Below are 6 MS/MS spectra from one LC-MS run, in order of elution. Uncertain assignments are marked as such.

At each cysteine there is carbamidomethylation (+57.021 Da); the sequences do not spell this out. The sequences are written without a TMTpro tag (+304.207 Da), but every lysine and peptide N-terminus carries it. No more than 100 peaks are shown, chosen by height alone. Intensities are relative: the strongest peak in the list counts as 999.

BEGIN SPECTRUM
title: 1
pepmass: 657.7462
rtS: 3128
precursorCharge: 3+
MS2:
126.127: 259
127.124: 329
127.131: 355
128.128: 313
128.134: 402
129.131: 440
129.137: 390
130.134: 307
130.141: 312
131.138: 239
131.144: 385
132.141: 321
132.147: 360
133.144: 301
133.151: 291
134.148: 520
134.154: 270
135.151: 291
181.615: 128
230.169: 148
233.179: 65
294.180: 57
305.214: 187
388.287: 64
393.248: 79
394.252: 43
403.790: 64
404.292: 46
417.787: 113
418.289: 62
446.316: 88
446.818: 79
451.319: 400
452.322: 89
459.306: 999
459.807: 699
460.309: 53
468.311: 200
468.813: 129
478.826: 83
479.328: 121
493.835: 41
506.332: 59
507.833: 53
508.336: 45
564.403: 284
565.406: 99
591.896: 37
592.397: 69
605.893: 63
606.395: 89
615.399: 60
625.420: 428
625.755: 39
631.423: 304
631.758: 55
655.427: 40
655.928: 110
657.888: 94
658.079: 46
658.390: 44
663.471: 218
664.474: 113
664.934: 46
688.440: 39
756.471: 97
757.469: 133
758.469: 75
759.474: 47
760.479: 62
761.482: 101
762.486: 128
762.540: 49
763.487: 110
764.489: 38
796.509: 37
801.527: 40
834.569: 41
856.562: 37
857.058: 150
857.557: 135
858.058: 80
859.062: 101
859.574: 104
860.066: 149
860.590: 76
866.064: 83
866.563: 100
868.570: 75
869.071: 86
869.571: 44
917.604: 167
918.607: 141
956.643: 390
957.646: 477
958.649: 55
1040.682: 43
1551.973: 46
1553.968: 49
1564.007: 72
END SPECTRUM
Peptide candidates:
1. PKT[Phospho]PPVVIK: confident
Formula: C71[13C]21H159N14[15N]6O23P | Theoretical neutral mass: 1970.2151 Da | Matched intensity: 67%
Assigned peaks: 451.319 y1; 564.403 y2; 663.471 y3; 762.540 y4; 956.643 y6; 478.826 y6 2+; 834.569 b2; 417.787 b2 2+; 917.604 b3-H3PO4; 459.306 b3-H3PO4 2+; 507.833 b4-H3PO4 2+; 605.893 b6-H3PO4 2+; 655.427 b7-H3PO4 2+; 294.180 internal-PPV; 393.248 internal-PPVV; 506.332 internal-PPVVI; 305.214 intact tag; 126.127 tag reporter; 127.124 tag reporter; 127.131 tag reporter; 128.128 tag reporter; 128.134 tag reporter; 129.131 tag reporter; 129.137 tag reporter; 130.134 tag reporter; 130.141 tag reporter; 131.138 tag reporter; 131.144 tag reporter; 132.141 tag reporter; 132.147 tag reporter; 133.144 tag reporter; 133.151 tag reporter; 134.148 tag reporter; 134.154 tag reporter; 135.151 tag reporter; 394.252 internal-PPVV iso1; 418.289 b2 2+ iso1; 452.322 y1 iso1; 459.807 b3-H3PO4 2+ iso1; 460.309 b3-H3PO4 2+ iso2; 508.336 b4-H3PO4 2+ iso1; 565.406 y2 iso1; 606.395 b6-H3PO4 2+ iso1; 664.474 y3 iso1; 918.607 b3-H3PO4 iso1

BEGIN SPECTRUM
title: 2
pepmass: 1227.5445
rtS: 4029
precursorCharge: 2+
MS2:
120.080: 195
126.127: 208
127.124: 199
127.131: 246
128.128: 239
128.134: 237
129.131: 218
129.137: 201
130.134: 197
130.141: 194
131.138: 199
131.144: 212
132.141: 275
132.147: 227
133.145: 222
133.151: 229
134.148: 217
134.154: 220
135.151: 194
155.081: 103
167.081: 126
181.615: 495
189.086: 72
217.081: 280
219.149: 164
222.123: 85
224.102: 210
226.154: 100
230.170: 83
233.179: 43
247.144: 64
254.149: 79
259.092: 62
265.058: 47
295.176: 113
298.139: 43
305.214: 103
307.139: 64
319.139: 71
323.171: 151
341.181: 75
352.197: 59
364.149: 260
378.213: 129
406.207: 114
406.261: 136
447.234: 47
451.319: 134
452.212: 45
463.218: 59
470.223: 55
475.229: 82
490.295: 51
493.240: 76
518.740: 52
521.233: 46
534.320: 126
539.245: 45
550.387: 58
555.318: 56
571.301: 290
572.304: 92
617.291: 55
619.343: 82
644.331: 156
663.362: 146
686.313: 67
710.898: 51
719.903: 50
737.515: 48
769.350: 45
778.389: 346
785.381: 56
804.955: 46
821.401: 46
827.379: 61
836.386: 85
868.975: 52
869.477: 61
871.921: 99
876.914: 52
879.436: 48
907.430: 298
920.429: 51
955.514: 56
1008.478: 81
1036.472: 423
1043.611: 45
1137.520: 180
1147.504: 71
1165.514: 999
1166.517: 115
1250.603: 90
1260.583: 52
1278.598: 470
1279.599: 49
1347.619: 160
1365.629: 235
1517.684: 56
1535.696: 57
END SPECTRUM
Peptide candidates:
1. TQEDEEEISTS[Phospho]PGVSEFVS: probable
Formula: C94[13C]7H158N21[15N]2O45P | Theoretical neutral mass: 2453.0695 Da | Matched intensity: 64%
Assigned peaks: 821.401 y8; 406.261 b1; 534.320 b2; 663.362 b3; 778.389 b4; 907.430 b5; 1036.472 b6; 1165.514 b7; 1278.598 b8; 1365.629 b9; 463.218 y4-H2O; 1147.504 b7-H2O; 1260.583 b8-H2O; 1347.619 b9-H2O; 1535.696 b11-H3PO4; 879.436 a5; 1008.478 a6; 1137.520 a7; 1250.603 a8; 254.149 internal-PGV; 341.181 internal-PGVS; 364.149 internal-SEF; 470.223 internal-PGVSE; 617.291 internal-PGVSEF; 120.080 F immonium; 305.214 intact tag; 126.127 tag reporter; 127.124 tag reporter; 127.131 tag reporter; 128.128 tag reporter; 128.134 tag reporter; 129.131 tag reporter; 129.137 tag reporter; 130.134 tag reporter; 130.141 tag reporter; 131.138 tag reporter; 131.144 tag reporter; 132.141 tag reporter; 132.147 tag reporter; 133.145 tag reporter; 133.151 tag reporter; 134.148 tag reporter; 134.154 tag reporter; 135.151 tag reporter; 1166.517 b7 iso1; 1279.599 b8 iso1

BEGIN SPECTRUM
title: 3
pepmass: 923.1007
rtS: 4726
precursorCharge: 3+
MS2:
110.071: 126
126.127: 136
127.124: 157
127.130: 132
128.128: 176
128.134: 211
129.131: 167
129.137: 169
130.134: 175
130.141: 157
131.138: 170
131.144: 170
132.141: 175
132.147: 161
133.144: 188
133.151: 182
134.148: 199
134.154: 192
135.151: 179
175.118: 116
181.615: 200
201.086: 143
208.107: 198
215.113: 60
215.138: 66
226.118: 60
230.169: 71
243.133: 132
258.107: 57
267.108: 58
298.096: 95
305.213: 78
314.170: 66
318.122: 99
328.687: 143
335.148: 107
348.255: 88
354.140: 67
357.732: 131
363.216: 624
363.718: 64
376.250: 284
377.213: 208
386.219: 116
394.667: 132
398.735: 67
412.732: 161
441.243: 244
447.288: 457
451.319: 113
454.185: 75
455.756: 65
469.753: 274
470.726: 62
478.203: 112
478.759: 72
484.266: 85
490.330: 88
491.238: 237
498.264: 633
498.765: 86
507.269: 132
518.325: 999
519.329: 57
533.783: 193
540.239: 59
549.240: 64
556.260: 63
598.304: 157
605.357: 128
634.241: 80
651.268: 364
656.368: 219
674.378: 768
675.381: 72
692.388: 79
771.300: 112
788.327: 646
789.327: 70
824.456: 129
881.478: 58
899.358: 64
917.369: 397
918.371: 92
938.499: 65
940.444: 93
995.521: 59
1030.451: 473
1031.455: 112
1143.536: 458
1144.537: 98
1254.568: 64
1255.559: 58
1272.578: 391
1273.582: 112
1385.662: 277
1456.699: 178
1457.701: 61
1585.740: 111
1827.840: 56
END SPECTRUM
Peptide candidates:
1. AAASS[Phospho]PAGGGAEALELLEHCGVCR: confident
Formula: C105[13C]7H185N32[15N]2O41PS2 | Theoretical neutral mass: 2766.2791 Da | Matched intensity: 70%
Assigned peaks: 175.118 y1; 335.148 y2; 491.238 y4; 651.268 y5; 788.327 y6; 394.667 y6 2+; 917.369 y7; 1030.451 y8; 1143.536 y9; 1272.578 y10; 1385.662 y11; 1456.699 y12; 1585.740 y13; 1827.840 y17; 376.250 b1; 447.288 b2; 518.325 b3; 605.357 b4; 940.444 b7; 318.122 y2-NH3; 634.241 y5-NH3; 771.300 y6-NH3; 899.358 y7-H2O; 1254.568 y10-H2O; 674.378 b5-H3PO4; 348.255 a1; 490.330 a3; 201.086 internal-AE; 215.138 internal-LE-CO; 226.118 internal-PAG; 243.133 internal-LE; 258.107 internal-GAE; 267.108 internal-EH; 298.096 internal-HC; 314.170 internal-EAL; 454.185 internal-HCGV; 110.071 H immonium; 305.213 intact tag; 126.127 tag reporter; 127.124 tag reporter; 127.130 tag reporter; 128.128 tag reporter; 128.134 tag reporter; 129.131 tag reporter; 129.137 tag reporter; 130.134 tag reporter; 130.141 tag reporter; 131.138 tag reporter; 131.144 tag reporter; 132.141 tag reporter; 132.147 tag reporter; 133.144 tag reporter; 133.151 tag reporter; 134.148 tag reporter; 134.154 tag reporter; 135.151 tag reporter; 519.329 b3 iso1; 675.381 b5-H3PO4 iso1; 789.327 y6 iso1; 918.371 y7 iso1; 1031.455 y8 iso1; 1144.537 y9 iso1; 1273.582 y10 iso1; 1457.701 y12 iso1

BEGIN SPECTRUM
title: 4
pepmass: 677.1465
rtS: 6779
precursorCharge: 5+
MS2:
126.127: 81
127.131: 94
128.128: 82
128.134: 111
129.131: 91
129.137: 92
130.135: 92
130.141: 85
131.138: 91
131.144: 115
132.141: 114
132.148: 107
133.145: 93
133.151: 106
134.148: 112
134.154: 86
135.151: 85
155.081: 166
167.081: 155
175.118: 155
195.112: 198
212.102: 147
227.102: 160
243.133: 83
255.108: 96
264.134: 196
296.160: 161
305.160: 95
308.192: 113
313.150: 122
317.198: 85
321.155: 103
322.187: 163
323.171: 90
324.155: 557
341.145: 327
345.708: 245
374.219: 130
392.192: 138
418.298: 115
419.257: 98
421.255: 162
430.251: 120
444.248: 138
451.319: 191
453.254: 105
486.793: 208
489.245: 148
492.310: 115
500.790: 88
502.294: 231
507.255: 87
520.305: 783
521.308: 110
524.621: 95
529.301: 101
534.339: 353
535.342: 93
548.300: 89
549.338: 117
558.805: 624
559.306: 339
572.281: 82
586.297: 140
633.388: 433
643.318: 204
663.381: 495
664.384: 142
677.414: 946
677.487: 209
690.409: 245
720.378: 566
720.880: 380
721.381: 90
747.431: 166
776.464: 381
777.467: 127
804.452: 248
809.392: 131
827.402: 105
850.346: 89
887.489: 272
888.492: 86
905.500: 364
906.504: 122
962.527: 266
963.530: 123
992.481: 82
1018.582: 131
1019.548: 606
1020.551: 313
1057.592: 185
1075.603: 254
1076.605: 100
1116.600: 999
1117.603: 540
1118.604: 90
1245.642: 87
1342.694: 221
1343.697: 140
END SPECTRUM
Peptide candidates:
1. GGTLGGGT[Phospho]LGPPSPPGAPSPPEPGGEIELVFR: likely
2. GGTLGGGTLGPPS[Phospho]PPGAPSPPEPGGEIELVFR: unlikely
3. GGTLGGGTLGPPSPPGAPS[Phospho]PPEPGGEIELVFR: unlikely
Assigned peaks for the leading candidate: 175.118 y1; 322.187 y2; 421.255 y3; 534.339 y4; 663.381 y5; 776.464 y6; 905.500 y7; 453.254 y7 2+; 962.527 y8; 1019.548 y9; 1116.600 y10; 558.805 y10 2+; 1245.642 y11; 1342.694 y12; 720.378 y13 2+; 419.257 b2; 520.305 b3; 633.388 b4; 690.409 b5; 747.431 b6; 804.452 b7; 305.160 y2-NH3; 444.248 y7-H2O 2+; 502.294 b3-H2O; 887.489 b8-H3PO4; 1057.592 b10-H3PO4; 492.310 a3; 155.081 internal-GP; 195.112 internal-PP; 212.102 internal-PGG; 227.102 internal-PE; 243.133 internal-EI; 313.150 internal-GAPS; 323.171 internal-PPGA; 324.155 internal-PPE; 341.145 internal-EPGG; 507.255 internal-PSPPGA; 126.127 tag reporter; 127.131 tag reporter; 128.128 tag reporter; 128.134 tag reporter; 129.131 tag reporter; 129.137 tag reporter; 130.135 tag reporter; 130.141 tag reporter; 131.138 tag reporter; 131.144 tag reporter; 132.141 tag reporter; 132.148 tag reporter; 133.145 tag reporter; 133.151 tag reporter; 134.148 tag reporter; 134.154 tag reporter; 135.151 tag reporter; 521.308 b3 iso1; 535.342 y4 iso1; 559.306 y10 2+ iso1; 664.384 y5 iso1; 720.880 y13 2+ iso1; 721.381 y13 2+ iso2; 777.467 y6 iso1; 888.492 b8-H3PO4 iso1; 906.504 y7 iso1; 963.530 y8 iso1; 1020.551 y9 iso1; 1117.603 y10 iso1; 1118.604 y10 iso2; 1343.697 y12 iso1

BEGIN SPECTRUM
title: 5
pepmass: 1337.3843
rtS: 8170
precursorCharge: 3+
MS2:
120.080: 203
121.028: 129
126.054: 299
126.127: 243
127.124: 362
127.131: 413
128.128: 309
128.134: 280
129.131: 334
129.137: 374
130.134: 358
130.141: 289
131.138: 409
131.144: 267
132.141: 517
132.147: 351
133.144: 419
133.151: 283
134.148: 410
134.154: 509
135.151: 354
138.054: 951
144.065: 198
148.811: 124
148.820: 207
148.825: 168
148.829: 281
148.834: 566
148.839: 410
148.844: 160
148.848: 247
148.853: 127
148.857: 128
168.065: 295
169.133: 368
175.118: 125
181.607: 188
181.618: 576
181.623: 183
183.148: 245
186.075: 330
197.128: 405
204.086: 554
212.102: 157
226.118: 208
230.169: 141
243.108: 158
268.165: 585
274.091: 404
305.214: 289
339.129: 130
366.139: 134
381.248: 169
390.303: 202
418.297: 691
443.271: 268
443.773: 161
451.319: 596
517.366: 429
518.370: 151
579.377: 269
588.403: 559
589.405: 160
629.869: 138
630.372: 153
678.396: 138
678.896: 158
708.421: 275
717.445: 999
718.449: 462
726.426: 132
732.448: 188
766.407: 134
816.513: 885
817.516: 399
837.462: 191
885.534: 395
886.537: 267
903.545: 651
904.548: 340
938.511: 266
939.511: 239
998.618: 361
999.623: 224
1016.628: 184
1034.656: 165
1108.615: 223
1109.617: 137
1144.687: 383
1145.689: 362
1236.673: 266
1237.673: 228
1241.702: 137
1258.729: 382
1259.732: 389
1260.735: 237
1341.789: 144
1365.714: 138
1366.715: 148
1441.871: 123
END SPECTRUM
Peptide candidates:
1. LVAEVSLQNPLPVALEGCTFTVEGAGLTEEQK isolated at M+2: likely
2. LVAEVSLQN[Deamidated]PLPVALEGCTFTVEGAGLTEEQK isolated at M+1: unlikely
Assigned peaks for the leading candidate: 451.319 y1; 579.377 y2; 708.421 y3; 837.462 y4; 938.511 y5; 1108.615 y7; 1236.673 y9; 1365.714 y10; 418.297 b1; 517.366 b2; 588.403 b3; 717.445 b4; 816.513 b5; 903.545 b6; 1016.628 b7; 1144.687 b8; 1258.729 b9; 1366.715 y23-H2O 2+; 885.534 b6-H2O; 998.618 b7-H2O; 1241.702 b9-NH3; 390.303 a1; 268.165 internal-PVA; 381.248 internal-LPVA; 120.080 F immonium; 305.214 intact tag; 126.127 tag reporter; 127.124 tag reporter; 127.131 tag reporter; 128.128 tag reporter; 128.134 tag reporter; 129.131 tag reporter; 129.137 tag reporter; 130.134 tag reporter; 130.141 tag reporter; 131.138 tag reporter; 131.144 tag reporter; 132.141 tag reporter; 132.147 tag reporter; 133.144 tag reporter; 133.151 tag reporter; 134.148 tag reporter; 134.154 tag reporter; 135.151 tag reporter; 518.370 b2 iso1; 589.405 b3 iso1; 718.449 b4 iso1; 817.516 b5 iso1; 886.537 b6-H2O iso1; 904.548 b6 iso1; 939.511 y5 iso1; 999.623 b7-H2O iso1; 1109.617 y7 iso1; 1145.689 b8 iso1; 1237.673 y9 iso1; 1259.732 b9 iso1; 1260.735 b9 iso2

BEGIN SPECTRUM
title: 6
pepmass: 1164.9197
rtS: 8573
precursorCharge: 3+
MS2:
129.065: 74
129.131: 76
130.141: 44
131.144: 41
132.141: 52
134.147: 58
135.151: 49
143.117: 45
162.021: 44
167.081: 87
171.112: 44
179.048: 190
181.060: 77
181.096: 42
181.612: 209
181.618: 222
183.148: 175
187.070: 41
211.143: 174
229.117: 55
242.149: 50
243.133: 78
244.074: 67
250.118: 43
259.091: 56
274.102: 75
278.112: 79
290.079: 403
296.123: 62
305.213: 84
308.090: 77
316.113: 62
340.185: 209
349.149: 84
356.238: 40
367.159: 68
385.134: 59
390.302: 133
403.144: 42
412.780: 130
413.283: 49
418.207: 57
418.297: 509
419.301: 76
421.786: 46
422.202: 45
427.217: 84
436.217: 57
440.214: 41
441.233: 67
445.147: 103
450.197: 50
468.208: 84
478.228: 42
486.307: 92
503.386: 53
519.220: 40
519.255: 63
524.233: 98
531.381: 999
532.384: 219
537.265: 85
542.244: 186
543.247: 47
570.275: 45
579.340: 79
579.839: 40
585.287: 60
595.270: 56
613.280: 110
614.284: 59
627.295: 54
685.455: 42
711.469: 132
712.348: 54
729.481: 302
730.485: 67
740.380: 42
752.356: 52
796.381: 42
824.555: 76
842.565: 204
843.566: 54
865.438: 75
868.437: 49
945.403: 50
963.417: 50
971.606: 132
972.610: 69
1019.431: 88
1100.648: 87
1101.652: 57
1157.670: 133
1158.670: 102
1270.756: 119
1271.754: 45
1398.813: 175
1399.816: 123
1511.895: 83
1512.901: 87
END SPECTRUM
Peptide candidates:
1. IIPTLEEGLQLPS[Phospho]PTATSQLPLESDAVEC: possible
2. IIPTLEEGLQLPSPTATS[Phospho]QLPLESDAVEC: unlikely
3. IIPTLEEGLQLPSPTAT[Phospho]SQLPLESDAVEC: unlikely
4. IIPTLEEGLQLPSPT[Phospho]ATSQLPLESDAVEC: unlikely
Assigned peaks for the leading candidate: 179.048 y1; 308.090 y2; 1019.431 y9; 418.297 b1; 531.381 b2; 729.481 b4; 842.565 b5; 971.606 b6; 1100.648 b7; 1157.670 b8; 1270.756 b9; 1398.813 b10; 1511.895 b11; 290.079 y2-H2O; 711.469 b4-H2O; 824.555 b5-H2O; 390.302 a1; 503.386 a2; 143.117 internal-GL-CO; 171.112 internal-GL; 183.148 internal-IP-CO; 187.070 internal-EG; 211.143 internal-IP; 229.117 internal-VE; 242.149 internal-LQ; 243.133 internal-LE; 259.091 internal-EE; 274.102 internal-SDA; 316.113 internal-EEG; 340.185 internal-PLE; 403.144 internal-ESDA; 427.217 internal-PLES; 441.233 internal-PTLE; 542.244 internal-PLESD; 570.275 internal-PTLEE; 613.280 internal-PLESDA; 627.295 internal-PTLEEG; 305.213 intact tag; 129.131 tag reporter; 130.141 tag reporter; 131.144 tag reporter; 132.141 tag reporter; 134.147 tag reporter; 135.151 tag reporter; 419.301 b1 iso1; 532.384 b2 iso1; 543.247 internal-PLESD iso1; 614.284 internal-PLESDA iso1; 730.485 b4 iso1; 843.566 b5 iso1; 972.610 b6 iso1; 1101.652 b7 iso1; 1158.670 b8 iso1; 1271.754 b9 iso1; 1399.816 b10 iso1; 1512.901 b11 iso1

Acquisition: The material is from Homo sapiens. Conditions of this sample: strain: RPE1; material: cells; tmt mix: wild type and Cdh1 mutant, barasertib and untreated. Digest: trypsin. Spectra were recorded on Orbitrap Eclipse using HCD fragmentation.